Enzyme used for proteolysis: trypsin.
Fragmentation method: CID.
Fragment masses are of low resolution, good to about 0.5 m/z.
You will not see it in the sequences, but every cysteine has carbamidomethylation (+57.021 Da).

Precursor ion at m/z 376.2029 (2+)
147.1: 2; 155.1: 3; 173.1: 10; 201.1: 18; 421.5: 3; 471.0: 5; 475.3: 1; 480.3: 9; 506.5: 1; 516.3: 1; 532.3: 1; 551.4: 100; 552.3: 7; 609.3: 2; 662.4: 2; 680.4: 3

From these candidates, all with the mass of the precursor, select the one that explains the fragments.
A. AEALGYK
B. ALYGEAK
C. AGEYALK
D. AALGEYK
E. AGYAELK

Choice A, AEALGYK.

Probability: 99%
Assignments:
147.1: y1
173.1: a2
201.1: b2
480.3: y4
551.4: y5
552.3: y5 iso1
662.4: y6-18
680.4: y6